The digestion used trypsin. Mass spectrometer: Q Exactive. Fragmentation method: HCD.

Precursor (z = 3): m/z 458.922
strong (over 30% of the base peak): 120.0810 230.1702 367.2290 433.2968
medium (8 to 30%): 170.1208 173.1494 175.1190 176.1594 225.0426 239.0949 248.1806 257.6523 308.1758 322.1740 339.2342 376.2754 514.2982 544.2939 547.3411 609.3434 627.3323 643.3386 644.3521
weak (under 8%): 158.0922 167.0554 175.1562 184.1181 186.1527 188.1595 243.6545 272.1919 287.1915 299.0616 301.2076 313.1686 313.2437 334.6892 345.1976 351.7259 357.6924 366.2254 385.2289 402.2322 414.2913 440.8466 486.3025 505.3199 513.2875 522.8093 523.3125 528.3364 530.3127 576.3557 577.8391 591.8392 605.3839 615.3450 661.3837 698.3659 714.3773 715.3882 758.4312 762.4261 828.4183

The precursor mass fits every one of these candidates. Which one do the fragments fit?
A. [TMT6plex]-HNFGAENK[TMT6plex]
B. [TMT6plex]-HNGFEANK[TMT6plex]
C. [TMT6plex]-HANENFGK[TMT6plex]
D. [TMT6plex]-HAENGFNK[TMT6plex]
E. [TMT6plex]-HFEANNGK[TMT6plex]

Candidate E.

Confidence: 0.99
Annotated peaks:
120.0810,Imm-F
184.1181,b1(2+)
230.1702,whole tag
257.6523,b2(2+)
313.1686,b3-18(2+)
322.1740,b3(2+)
339.2342,a1
357.6924,b4(2+)
367.2290,b1
376.2754,y1
433.2968,y2
486.3025,a2
514.2982,b2
530.3127,y3-17
547.3411,y3
615.3450,a3
643.3386,b3
644.3521,y4-17
661.3837,y4
714.3773,b4
715.3882,y5-17
828.4183,b5